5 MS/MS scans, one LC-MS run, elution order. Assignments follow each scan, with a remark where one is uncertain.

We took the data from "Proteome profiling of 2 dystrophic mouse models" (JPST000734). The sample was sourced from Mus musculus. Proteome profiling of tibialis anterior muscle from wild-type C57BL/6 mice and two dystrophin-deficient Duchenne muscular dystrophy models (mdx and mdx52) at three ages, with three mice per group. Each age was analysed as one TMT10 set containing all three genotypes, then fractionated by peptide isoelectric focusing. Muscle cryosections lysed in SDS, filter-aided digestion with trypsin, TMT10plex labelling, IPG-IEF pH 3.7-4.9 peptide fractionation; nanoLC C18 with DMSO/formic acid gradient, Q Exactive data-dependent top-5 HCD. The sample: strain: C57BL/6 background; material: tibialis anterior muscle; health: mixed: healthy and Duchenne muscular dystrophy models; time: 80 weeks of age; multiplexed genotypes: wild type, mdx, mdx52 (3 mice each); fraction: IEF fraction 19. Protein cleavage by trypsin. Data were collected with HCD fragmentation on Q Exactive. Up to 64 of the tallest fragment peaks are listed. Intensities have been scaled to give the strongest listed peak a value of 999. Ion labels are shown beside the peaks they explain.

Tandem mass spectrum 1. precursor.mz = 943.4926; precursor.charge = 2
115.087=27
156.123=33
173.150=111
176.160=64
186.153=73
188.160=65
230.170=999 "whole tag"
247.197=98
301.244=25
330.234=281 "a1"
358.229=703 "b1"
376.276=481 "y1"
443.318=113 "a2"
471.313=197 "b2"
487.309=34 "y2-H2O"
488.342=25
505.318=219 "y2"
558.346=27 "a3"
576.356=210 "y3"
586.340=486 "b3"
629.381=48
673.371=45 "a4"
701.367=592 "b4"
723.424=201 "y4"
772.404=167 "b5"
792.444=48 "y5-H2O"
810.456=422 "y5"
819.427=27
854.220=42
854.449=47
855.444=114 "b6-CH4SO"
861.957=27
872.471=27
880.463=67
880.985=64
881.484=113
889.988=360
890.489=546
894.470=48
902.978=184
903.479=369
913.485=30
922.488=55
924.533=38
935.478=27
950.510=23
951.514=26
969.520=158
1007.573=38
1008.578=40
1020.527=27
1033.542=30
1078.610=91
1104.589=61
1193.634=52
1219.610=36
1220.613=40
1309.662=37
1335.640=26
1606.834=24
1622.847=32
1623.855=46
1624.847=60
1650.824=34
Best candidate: [TMT6plex]-QIDDAM[Oxidation]RSFAEK[TMT6plex] as its M+1 isotope
P(correct): 0.90
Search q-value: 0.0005 | Protein match: AMP deaminase 1 (Ampd1, Q3V1D3) | Protein positions: 12-23 | Observed mass: 1884.971 Da (M+1 peak) | Order not shown by the fragments: M6-R7

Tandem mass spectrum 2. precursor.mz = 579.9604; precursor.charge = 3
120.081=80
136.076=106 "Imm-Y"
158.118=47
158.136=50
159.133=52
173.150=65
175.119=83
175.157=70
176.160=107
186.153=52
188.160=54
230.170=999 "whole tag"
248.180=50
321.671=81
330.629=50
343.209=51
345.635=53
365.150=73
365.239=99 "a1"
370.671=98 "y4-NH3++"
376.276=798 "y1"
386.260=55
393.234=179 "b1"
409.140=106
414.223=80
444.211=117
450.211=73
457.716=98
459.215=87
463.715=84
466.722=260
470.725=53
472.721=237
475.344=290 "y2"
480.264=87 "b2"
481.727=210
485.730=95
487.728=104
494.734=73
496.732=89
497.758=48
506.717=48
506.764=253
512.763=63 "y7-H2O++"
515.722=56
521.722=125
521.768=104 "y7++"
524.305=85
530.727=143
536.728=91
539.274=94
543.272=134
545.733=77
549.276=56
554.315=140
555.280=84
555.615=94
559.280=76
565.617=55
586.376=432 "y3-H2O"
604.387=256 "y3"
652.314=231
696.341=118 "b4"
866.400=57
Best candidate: [TMT6plex]-YSTDVSVDEVK[TMT6plex] plus a calcium ion in place of two protons (+37.947 Da), site not determined
P(correct): 0.90
Protein match: Glutamate dehydrogenase 1, mitochondrial (Glud1, P26443) | Protein positions: 152-162 | Observed mass: 1736.859 Da

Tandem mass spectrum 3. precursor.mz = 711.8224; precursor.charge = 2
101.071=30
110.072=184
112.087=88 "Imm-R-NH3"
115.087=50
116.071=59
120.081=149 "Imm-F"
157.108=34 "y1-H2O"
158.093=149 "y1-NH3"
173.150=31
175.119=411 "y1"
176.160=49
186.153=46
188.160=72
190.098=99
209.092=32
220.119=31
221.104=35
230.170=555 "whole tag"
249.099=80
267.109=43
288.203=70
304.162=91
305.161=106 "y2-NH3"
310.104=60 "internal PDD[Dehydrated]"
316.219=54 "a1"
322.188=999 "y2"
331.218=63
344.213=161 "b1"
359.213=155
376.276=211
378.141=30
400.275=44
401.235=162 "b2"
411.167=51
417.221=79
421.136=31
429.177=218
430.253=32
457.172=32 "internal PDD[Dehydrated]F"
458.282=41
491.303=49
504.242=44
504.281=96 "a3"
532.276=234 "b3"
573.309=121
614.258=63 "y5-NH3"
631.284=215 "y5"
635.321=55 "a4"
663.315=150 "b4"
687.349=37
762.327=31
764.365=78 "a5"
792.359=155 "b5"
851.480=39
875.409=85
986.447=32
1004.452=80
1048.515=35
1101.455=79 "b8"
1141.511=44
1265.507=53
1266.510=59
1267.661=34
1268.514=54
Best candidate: [TMT6plex]-NGMMEPDD[Dehydrated]FR
P(correct): 0.70
Other contenders: [TMT6plex]-NGMMEPD[Dehydrated]DFR, 0.15
The doubt is over which residue is modified.
Protein match: Alpha-actinin-3 (Actn3, O88990) | Protein positions: 776-785 | Observed mass: 1421.630 Da

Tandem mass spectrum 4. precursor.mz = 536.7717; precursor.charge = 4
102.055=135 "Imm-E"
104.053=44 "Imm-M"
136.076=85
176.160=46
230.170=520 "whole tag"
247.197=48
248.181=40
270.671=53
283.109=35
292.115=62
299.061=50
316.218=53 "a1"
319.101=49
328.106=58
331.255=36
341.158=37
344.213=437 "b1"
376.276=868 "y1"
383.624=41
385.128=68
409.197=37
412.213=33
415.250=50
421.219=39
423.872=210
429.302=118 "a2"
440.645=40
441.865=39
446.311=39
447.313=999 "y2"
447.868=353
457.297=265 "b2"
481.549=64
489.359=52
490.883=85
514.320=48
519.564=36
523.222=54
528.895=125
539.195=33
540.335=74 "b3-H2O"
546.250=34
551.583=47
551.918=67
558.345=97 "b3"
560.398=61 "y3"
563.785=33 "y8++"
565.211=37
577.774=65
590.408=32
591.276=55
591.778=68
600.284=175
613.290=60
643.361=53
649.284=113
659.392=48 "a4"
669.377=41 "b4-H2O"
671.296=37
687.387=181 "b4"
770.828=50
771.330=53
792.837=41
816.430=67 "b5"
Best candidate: [TMT6plex]-NLTEEMAGLDENIAK[TMT6plex] with a calcium ion in place of two protons (+37.947 Da); the site is not settled
P(correct): 0.90
Observed mass: 2143.058 Da

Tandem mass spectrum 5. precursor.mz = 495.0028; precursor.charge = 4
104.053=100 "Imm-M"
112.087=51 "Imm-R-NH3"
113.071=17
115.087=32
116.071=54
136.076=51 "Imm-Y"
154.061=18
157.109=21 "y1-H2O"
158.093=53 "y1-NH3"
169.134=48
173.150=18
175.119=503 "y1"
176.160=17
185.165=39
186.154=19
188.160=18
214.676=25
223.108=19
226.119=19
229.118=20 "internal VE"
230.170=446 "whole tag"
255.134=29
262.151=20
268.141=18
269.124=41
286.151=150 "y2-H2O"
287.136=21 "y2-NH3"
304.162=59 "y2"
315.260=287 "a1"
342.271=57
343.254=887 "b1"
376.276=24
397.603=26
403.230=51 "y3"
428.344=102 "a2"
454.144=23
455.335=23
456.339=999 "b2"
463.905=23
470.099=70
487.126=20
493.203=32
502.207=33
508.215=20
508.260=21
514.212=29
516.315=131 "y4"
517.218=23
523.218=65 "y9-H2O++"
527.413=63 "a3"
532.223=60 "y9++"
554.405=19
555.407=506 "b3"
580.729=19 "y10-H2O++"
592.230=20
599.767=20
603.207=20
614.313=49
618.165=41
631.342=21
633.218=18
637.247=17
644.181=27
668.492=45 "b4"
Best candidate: [TMT6plex]-IIVIMDSYGSDLVER with a calcium ion in place of two protons (+37.947 Da) (unlocalised)
P(correct): 0.90
Protein match: Long-chain-fatty-acid--CoA ligase 1 (Acsl1, P41216) | Protein positions: 224-238 | Observed mass: 1975.982 Da